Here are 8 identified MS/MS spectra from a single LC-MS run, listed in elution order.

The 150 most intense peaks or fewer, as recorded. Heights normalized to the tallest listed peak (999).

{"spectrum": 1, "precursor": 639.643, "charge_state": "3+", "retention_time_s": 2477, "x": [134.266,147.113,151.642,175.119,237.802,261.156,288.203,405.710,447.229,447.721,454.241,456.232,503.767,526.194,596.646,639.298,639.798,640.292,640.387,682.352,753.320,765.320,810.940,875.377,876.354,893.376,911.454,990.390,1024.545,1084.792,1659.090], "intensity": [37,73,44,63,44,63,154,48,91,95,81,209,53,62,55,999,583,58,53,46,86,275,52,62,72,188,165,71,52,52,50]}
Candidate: KTSHVEQTIQC(cam)QESNK, confident
Fragment assignments:
y(1)+	147.113
y(2)+	261.156
y(6)+	765.320
y(7)+	893.376
b(4)+	454.241
b(6)+	682.352
b(7)++	405.710
b(8)+	911.454
b(8)++	456.232
b(9)+	1024.545
y(7)-H2O+	875.377
y(7)-NH3+	876.354
b(8)-H2O++	447.229
b(8)-NH3++	447.721
b(9)-H2O++	503.767

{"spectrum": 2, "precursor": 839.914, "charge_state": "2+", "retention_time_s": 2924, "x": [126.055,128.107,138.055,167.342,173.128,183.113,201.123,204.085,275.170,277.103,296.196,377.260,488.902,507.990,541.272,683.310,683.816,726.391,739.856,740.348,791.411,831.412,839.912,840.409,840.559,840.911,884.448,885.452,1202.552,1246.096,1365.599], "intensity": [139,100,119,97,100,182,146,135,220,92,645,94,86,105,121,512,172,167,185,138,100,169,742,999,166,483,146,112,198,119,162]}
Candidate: VTLYGTC(cam)SAGKHEGAK, probable
Fragment assignments:
y(3)+	275.170
y(5)+	541.272
y(7)+	726.391
y(9)+	884.448
y(12)+	1202.552
y(13)+	1365.599
y(13)++	683.310
y(14)++	739.856
b(2)+	201.123
b(2)-H2O+	183.113
b(3)-H2O+	296.196
a(2)+	173.128
prec-NH3++	831.412
prec++	839.912
y(13)++ isotope	683.816
prec++ isotope	840.409
prec++ 2nd isotope	840.911
y(9)+ isotope	885.452

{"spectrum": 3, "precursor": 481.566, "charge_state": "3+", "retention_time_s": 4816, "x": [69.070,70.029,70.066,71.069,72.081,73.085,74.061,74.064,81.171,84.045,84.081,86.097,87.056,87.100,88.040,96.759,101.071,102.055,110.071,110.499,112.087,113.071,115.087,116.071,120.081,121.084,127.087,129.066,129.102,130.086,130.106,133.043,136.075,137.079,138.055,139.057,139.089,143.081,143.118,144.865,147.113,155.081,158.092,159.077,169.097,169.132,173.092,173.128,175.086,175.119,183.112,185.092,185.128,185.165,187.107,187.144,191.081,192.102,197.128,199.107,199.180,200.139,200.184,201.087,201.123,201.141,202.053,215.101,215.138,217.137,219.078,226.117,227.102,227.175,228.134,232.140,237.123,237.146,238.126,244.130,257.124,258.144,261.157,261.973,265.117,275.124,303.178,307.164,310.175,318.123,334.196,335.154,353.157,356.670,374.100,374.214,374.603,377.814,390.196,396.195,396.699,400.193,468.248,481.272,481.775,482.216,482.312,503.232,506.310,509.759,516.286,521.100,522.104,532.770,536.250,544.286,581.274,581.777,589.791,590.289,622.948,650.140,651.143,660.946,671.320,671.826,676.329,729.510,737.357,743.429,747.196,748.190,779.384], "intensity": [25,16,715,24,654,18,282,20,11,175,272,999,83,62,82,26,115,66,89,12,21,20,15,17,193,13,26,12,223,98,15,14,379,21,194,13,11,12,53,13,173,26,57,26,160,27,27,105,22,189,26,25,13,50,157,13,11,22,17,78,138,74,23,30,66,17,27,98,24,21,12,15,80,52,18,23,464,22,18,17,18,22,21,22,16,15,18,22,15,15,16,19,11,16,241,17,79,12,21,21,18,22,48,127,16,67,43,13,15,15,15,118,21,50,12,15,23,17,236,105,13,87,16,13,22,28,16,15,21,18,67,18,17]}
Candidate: TYNERPTVFC(cam)R, confident
Fragment assignments:
y(1)+	175.119
y(2)+	335.154
y(6)+	779.384
y(6)++	390.196
y(7)++	468.248
y(8)++	532.770
y(9)++	589.791
y(10)++	671.320
b(2)+	265.117
y(1)-NH3+	158.092
y(2)-NH3+	318.123
y(9)-NH3++	581.274
a(1)+	74.061
a(2)+	237.123
int. NER	400.193
P immonium	70.066
V immonium	72.081
E-H2O immonium	84.045
N immonium	87.056
E immonium	102.055
R-NH3 immonium	112.087
F immonium	120.081
C(cam) immonium	133.043
Y immonium	136.075
P immonium isotope	71.069
V immonium isotope	73.085
F immonium isotope	121.084
Y immonium isotope	137.079
a(2)+ isotope	238.126
y(9)-NH3++ isotope	581.777
y(9)++ isotope	590.289
y(10)++ isotope	671.826

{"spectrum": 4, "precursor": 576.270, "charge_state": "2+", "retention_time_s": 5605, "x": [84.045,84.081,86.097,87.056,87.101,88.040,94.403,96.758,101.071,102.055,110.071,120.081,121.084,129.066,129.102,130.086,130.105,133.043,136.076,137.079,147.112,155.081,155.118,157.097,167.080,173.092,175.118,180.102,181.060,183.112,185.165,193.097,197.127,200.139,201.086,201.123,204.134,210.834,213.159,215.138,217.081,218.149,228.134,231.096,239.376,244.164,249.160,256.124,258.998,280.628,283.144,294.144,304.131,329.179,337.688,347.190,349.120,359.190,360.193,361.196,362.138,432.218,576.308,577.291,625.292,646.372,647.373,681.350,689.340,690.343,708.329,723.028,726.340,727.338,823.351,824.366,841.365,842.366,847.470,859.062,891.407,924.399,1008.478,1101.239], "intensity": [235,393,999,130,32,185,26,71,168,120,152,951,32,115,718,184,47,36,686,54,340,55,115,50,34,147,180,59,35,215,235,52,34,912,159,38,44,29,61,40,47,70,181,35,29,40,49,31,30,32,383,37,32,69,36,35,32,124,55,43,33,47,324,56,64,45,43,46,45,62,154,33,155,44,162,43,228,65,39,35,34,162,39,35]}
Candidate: NLTDFENNGK, confident
Fragment assignments:
y(1)+	147.112
y(2)+	204.134
y(4)+	432.218
y(6)+	708.329
y(7)+	823.351
y(8)+	924.399
b(2)+	228.134
b(3)+	329.179
y(1)-H2O+	129.102
y(1)-NH3+	130.086
a(1)+	87.056
a(2)+	200.139
int. LT-H2O	197.127
int. LT	215.138
int. TD	217.081
E-H2O immonium	84.045
K-NH3 immonium	84.081
L/I immonium	86.097
D immonium	88.040
E immonium	102.055
F immonium	120.081
L/I immonium isotope	87.101
F immonium isotope	121.084
y(1)-H2O+ isotope	130.105

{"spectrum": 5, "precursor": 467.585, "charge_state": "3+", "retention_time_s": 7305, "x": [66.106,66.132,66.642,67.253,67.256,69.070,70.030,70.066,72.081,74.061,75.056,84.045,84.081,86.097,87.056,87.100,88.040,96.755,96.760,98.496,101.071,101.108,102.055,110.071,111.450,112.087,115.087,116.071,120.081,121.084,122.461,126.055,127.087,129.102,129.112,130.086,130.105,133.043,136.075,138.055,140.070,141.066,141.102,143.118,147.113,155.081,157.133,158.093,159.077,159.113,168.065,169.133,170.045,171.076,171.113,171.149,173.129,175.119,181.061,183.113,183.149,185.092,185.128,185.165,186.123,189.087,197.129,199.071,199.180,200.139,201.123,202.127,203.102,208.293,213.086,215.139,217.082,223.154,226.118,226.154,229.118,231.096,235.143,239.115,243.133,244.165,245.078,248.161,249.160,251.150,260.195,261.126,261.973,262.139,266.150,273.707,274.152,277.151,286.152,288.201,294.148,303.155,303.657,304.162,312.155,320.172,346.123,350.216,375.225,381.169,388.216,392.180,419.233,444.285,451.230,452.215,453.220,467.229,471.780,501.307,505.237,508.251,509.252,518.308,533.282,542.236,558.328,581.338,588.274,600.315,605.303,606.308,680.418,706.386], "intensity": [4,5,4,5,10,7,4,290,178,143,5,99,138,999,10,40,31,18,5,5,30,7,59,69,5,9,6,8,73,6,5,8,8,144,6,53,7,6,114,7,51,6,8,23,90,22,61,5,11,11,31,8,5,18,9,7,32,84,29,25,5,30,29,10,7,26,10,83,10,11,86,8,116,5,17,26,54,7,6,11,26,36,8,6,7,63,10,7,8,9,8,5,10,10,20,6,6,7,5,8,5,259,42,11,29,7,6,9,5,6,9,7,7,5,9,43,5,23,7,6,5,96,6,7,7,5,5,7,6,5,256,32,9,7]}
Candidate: TEDLYVVHTVPK, probable
Fragment assignments:
y(1)+	147.113
y(1)++	74.061
y(2)+	244.165
y(4)+	444.285
y(5)+	581.338
y(6)+	680.418
y(8)++	471.780
b(2)+	231.096
b(3)+	346.123
y(1)-H2O+	129.102
y(1)-NH3+	130.086
y(2)-H2O+	226.154
b(2)-H2O+	213.086
a(2)+	203.102
int. VP-CO	169.133
int. TV-CO	173.129
int. TV-H2O	183.113
int. VP	197.129
int. TV	201.123
int. ED-CO	217.082
int. DL	229.118
int. HT	239.115
int. ED	245.078
int. DLY	392.180
P immonium	70.066
V immonium	72.081
E-H2O immonium	84.045
K-NH3 immonium	84.081
L/I immonium	86.097
D immonium	88.040
K immonium	101.108
E immonium	102.055
H immonium	110.071
Y immonium	136.075
L/I immonium isotope	87.100
y(1)-H2O+ isotope	130.105
int. TV isotope	202.127

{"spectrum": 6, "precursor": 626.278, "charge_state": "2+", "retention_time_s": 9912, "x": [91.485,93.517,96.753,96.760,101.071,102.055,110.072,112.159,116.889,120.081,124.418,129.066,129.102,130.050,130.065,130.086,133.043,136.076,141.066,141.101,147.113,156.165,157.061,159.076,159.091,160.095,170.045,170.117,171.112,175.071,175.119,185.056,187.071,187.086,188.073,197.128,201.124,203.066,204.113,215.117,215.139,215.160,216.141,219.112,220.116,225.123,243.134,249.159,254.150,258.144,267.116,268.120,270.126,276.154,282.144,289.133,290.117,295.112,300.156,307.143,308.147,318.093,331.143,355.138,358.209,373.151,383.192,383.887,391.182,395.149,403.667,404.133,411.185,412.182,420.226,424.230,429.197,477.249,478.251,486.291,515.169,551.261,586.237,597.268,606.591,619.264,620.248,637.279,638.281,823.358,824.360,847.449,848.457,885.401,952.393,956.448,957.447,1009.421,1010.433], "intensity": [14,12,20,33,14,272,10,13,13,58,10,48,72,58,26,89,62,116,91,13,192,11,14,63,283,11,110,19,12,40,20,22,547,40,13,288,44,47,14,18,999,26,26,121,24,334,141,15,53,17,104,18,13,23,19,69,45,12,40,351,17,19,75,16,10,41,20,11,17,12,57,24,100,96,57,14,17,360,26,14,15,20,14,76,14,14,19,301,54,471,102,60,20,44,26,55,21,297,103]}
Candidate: ELGEWC(cam)GLC(cam)K, confident
Fragment assignments:
y(1)+	147.113
y(2)+	307.143
y(3)+	420.226
y(4)+	477.249
y(5)+	637.279
y(6)+	823.358
y(6)++	412.182
y(7)+	952.393
y(8)+	1009.421
b(2)+	243.134
b(3)+	300.156
b(4)+	429.197
y(1)-H2O+	129.102
y(1)-NH3+	130.086
y(2)-H2O+	289.133
y(2)-NH3+	290.117
y(5)-NH3+	620.248
y(6)-NH3++	403.667
b(2)-H2O+	225.123
b(3)-H2O+	282.144
b(4)-H2O+	411.185
b(5)-H2O+	597.268
a(1)+	102.055
a(2)+	215.139
int. GE-CO	159.076
int. LG	171.112
int. GE	187.071
int. C(cam)GL	331.143
int. GEW-H2O	355.138
int. GEW	373.151
C(cam) immonium	133.043
W immonium	159.091
W immonium isotope	160.095
int. GE isotope	188.073
a(2)+ isotope	216.141
y(2)+ isotope	308.147
y(4)+ isotope	478.251
y(5)+ isotope	638.281
y(6)+ isotope	824.360

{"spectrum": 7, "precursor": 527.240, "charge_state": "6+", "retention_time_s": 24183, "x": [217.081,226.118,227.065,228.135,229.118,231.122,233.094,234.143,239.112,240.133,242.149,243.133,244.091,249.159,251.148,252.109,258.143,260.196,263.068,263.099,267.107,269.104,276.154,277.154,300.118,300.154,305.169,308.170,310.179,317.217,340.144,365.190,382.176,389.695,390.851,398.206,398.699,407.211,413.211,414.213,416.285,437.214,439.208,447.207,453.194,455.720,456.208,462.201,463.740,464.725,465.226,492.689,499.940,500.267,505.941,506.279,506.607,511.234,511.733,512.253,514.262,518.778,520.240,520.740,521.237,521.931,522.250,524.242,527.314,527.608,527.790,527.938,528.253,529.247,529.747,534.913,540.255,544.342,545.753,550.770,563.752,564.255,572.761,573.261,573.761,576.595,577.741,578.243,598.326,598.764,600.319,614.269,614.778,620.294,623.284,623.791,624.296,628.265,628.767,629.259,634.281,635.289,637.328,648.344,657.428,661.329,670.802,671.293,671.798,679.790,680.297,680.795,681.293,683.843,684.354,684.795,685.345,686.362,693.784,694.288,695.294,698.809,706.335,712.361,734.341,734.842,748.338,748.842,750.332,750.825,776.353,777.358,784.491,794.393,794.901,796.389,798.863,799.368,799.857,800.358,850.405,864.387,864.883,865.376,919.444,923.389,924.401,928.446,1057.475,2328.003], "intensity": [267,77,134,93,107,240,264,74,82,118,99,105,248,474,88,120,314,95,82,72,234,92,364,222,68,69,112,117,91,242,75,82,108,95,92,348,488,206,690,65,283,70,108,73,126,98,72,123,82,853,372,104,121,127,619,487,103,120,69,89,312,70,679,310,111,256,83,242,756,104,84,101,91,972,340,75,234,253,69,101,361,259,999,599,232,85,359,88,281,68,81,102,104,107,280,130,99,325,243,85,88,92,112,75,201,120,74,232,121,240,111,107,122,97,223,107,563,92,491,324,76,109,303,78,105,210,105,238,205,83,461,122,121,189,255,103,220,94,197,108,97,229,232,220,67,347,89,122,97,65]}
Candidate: MTVAHMWYDNHIVEADTSEDQSGKHEK, confident
Fragment assignments:
y(2)+	276.154
y(3)+	413.211
y(5)+	598.326
y(7)++	407.211
y(8)+	928.446
y(8)++	464.725
y(9)+	1057.475
y(9)++	529.247
y(10)++	572.761
y(10)+++	382.176
y(11)++	623.284
b(2)+	233.094
b(5)+	540.255
b(6)+	671.293
b(11)++	693.784
b(12)++	750.332
b(14)++	864.387
b(14)+++	576.595
y(2)-H2O+	258.143
y(7)-NH3+	796.389
y(7)-H2O++	398.206
y(7)-NH3++	398.699
y(8)-H2O++	455.720
y(8)-NH3++	456.208
y(9)-H2O++	520.240
y(10)-H2O++	563.752
y(11)-NH3++	614.778
b(5)-H2O+	522.250
int. DT	217.081
int. VE	229.118
int. HE-CO	239.112
int. DQ	244.091
int. HI	251.148
int. NH	252.109
int. HE	267.107
int. HM	269.104
int. VEA	300.154
int. VAH	308.170
int. AHM	340.144
int. NHI	365.190
int. VAHM	439.208
y(3)+ isotope	414.213
y(8)++ isotope	465.226
y(9)-H2O++ isotope	520.740
y(9)-H2O++ 2nd isotope	521.237
y(9)++ isotope	529.747
y(10)-H2O++ isotope	564.255
y(10)++ isotope	573.261
y(10)++ 2nd isotope	573.761
y(11)++ isotope	623.791
y(11)++ 2nd isotope	624.296
b(11)++ isotope	694.288
b(14)++ isotope	864.883
b(14)++ 2nd isotope	865.376

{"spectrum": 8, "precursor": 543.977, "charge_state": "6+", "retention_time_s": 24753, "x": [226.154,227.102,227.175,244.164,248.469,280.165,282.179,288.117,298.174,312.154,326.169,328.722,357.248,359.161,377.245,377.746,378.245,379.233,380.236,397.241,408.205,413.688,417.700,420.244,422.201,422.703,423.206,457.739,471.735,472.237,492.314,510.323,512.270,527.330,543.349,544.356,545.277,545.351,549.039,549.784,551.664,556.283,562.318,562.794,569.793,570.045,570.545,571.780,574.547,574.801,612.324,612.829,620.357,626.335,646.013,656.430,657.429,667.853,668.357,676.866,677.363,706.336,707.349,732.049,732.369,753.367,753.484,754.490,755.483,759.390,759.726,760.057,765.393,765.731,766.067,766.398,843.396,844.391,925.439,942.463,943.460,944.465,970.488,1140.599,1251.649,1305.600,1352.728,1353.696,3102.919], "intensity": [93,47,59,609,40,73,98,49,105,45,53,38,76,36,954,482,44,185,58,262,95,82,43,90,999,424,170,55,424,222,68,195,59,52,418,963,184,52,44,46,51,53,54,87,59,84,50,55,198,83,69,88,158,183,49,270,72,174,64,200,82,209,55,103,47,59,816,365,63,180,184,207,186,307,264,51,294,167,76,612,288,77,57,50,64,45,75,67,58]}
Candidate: KGYEEVHVPALKPKPFDAGETLVPISVLPK, probable
Fragment assignments:
y(2)+	244.164
y(3)+	357.248
y(6)+	656.430
y(6)++	328.722
y(7)+	753.484
y(7)++	377.245
b(6)+	706.336
b(7)+	843.396
b(7)++	422.201
b(8)+	942.463
b(8)++	471.735
b(11)++	612.324
b(17)+++	646.013
b(21)+++	765.393
y(2)-H2O+	226.154
b(7)-NH3++	413.688
b(8)-NH3+	925.439
b(12)-NH3++	667.853
int. PIS-H2O	280.165
int. PAL	282.179
int. GET	288.117
int. PIS	298.174
int. VPIS	397.241
int. PISVL	510.323
y(7)++ isotope	377.746
y(7)++ 2nd isotope	378.245
b(7)++ isotope	422.703
b(7)++ 2nd isotope	423.206
b(8)++ isotope	472.237
b(11)++ isotope	612.829
y(6)+ isotope	657.429
b(12)-NH3++ isotope	668.357
y(7)+ isotope	754.490
b(21)+++ isotope	765.731
b(21)+++ 2nd isotope	766.067
b(21)+++ 3rd isotope	766.398
b(8)+ isotope	943.460
b(8)+ 2nd isotope	944.465

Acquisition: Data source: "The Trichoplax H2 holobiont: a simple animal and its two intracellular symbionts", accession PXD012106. Organism of origin: Trichoplax sp. H2. Metaproteomics of whole Trichoplax H2 animals hosting two intracellular bacterial symbionts. Pooled samples of 10 or 30 individuals were analysed to characterise symbiont physiology. No experimental contrast between conditions is designed. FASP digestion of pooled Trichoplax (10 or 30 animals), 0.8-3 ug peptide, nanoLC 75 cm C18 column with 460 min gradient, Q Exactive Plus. Recorded for this sample: material: whole animals. Digest: trypsin. Which fragmentation method? HCD.